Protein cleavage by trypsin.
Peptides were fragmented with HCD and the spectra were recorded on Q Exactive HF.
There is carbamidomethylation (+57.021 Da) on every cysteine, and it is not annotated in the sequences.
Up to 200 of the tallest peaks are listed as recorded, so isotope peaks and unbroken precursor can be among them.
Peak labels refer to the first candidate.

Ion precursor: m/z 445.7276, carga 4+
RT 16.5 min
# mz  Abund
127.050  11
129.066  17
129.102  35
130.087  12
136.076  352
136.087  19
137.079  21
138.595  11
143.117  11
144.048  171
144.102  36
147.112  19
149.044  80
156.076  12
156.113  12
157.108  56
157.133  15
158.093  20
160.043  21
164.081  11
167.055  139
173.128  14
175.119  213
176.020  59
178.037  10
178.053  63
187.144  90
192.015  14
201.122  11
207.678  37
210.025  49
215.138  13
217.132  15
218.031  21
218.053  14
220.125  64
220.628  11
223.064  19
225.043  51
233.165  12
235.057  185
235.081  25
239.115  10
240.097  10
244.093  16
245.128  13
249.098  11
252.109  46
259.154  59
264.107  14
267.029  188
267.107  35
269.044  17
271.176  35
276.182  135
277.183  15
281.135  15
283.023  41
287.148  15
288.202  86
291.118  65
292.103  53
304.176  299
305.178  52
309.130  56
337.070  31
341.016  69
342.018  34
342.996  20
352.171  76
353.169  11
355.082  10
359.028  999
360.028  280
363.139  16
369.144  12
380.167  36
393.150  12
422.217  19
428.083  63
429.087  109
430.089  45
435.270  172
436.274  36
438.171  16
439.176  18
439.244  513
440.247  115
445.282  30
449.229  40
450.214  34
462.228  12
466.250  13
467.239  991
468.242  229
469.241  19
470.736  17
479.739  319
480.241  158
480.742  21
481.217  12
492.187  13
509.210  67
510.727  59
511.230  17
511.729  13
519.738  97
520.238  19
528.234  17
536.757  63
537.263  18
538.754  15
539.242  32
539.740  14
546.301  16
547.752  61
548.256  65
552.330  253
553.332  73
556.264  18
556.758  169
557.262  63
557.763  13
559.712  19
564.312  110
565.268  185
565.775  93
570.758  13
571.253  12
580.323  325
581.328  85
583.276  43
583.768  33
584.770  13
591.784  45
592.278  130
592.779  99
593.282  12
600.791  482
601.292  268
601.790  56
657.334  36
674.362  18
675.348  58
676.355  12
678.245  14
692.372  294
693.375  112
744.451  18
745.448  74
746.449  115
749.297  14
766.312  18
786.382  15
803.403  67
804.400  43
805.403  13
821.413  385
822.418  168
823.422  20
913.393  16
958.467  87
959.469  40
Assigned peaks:
467.239 b3
439.244 a3
600.791 y10++
821.413 y6
136.076 imm(Y)
580.323 b4
479.739 y7++
304.176 b2
692.372 y5
601.292 y10++ isotope
552.330 a4
468.242 b3 isotope
175.119 y1
565.268 y9++
435.270 y3
556.758 y9-NH3++
822.418 y6 isotope
480.241 y7++ isotope
276.182 a2
592.278 y10-NH3++
440.247 a3 isotope
693.375 y5 isotope
564.312 y4
592.779 y10-NH3++ isotope
958.467 y7
288.202 y2
581.328 b4 isotope
553.332 a4 isotope
509.210 int. NHEQ
536.757 y8++
557.262 y9-NH3++ isotope
675.348 y5-NH3
157.108 y1-H2O
601.790 y10++ 2nd isotope
309.130 int. GNH
305.178 b2 isotope
252.109 int. NH
591.784 y10-H2O++
449.229 b3-H2O
959.469 y7 isotope
657.334 y11++
436.274 y3 isotope
380.167 int. AGNH
271.176 y2-NH3
267.107 int. HE
450.214 b3-NH3
137.079 imm(Y) isotope
480.742 y7++ 2nd isotope
158.093 y1-NH3
823.422 y6 2nd isotope
469.241 b3 2nd isotope
537.263 y8++ isotope
674.362 y5-H2O
556.264 y9-H2O++
470.736 y7-H2O++
129.066 int. AG
546.301 y4-H2O
438.171 int. GNHE
277.183 a2 isotope
287.148 b2-NH3
557.763 y9-NH3++ 2nd isotope
593.282 y10-NH3++ 2nd isotope
676.355 y5-NH3 isotope
249.098 int. HE-H2O
239.115 int. HE-CO
Proposed peptide: RFYLAGNHEQEFLR (almost certain)
Modifications: none | Chemical formula: C81H118N24O22 | Calculated monoisotopic mass: 1778.8853 Da | Mass error: -2.2 ppm | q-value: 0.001